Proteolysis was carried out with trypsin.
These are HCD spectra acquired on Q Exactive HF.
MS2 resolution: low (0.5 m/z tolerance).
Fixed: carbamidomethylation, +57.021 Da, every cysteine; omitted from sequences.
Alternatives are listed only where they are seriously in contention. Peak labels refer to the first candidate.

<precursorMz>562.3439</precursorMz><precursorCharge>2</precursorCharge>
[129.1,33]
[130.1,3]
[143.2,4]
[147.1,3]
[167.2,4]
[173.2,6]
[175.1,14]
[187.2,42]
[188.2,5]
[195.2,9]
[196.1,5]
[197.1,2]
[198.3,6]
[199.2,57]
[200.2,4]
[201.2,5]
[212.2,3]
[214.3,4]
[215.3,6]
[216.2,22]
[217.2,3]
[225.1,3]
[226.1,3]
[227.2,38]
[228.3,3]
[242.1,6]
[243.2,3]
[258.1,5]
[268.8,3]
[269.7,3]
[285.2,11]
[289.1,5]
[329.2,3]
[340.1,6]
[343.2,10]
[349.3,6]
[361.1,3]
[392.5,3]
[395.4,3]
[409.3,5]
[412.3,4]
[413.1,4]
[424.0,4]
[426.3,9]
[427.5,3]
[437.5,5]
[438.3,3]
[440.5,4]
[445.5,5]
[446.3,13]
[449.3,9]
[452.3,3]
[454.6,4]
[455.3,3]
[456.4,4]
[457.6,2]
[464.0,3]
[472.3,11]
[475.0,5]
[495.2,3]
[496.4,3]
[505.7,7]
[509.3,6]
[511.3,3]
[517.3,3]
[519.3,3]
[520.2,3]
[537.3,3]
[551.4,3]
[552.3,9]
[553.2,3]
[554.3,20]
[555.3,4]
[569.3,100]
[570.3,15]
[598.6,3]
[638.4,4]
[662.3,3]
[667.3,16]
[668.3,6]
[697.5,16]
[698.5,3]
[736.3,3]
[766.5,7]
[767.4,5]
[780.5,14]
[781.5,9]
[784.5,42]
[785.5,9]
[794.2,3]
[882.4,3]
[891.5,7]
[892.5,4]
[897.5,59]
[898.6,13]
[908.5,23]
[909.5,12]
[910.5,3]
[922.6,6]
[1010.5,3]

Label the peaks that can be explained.
175.1  y1
199.2  a2
227.2  b2
285.2  y5²⁺
409.3  b4-H2O
449.3  y8²⁺
472.3  y4
537.3  b5-H2O
552.3  y5-NH3
553.2  y5-NH3 isotope
569.3  y5
570.3  y5 isotope
697.5  y6
698.5  y6 isotope
766.5  y7-H2O
784.5  y7
785.5  y7 isotope
897.5  y8
898.6  y8 isotope
1010.5  y9

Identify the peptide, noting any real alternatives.
1. IILSKPPAER 0.99

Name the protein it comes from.
Nonsense-mediated mRNA decay factor SMG9 (SMG9, Q9H0W8), residues 66 to 75.

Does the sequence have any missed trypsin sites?
There are none.